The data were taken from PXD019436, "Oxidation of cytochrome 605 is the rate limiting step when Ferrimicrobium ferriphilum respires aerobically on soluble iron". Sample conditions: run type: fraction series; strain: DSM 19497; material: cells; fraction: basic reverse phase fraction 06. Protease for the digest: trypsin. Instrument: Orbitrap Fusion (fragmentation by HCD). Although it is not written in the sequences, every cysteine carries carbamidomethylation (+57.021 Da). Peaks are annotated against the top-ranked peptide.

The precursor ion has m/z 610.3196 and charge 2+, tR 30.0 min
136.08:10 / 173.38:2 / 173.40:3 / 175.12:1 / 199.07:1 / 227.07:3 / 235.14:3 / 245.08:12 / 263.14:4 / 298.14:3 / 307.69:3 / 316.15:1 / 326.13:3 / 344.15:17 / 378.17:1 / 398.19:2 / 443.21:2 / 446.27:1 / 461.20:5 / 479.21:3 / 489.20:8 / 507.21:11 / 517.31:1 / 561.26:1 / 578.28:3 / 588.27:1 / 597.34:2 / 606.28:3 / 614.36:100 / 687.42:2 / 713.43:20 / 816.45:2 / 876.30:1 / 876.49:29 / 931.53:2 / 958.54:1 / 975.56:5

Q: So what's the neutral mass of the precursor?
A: The neutral mass is 1218.625 Da, from (m/z − 1.00728) × 2.

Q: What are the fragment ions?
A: {"y1 +R": 175.12, "y4 +SLA": 446.27, "y5 +A": 517.31, "y6 +P": 614.36, "y6 2+": 307.69, "y7 +V": 713.43, "y8 +Y": 876.49, "y9 +V": 975.56, "b2 +ED": 245.08, "b3 +V": 344.15, "b4 +Y": 507.21, "b5 +V": 606.28, "y6-NH3": 597.34, "y9-NH3": 958.54, "b2-H2O": 227.07, "b3-H2O": 326.13, "b4-H2O": 489.20, "b5-H2O": 588.27, "a3": 316.15, "a4": 479.21, "a5": 578.28, "internal VY-CO": 235.14, "internal VY": 263.14, "internal DVY": 378.17, "immonium Y": 136.08}

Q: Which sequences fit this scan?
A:
  EDVYVPASLAR	99%

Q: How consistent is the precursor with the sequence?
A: With a calculated m/z of 610.3195, the error comes to +0.2 ppm.

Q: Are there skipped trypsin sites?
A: Missed sites: 0.

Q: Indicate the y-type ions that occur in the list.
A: y1, y4, y5, y6, y7, y8 and y9.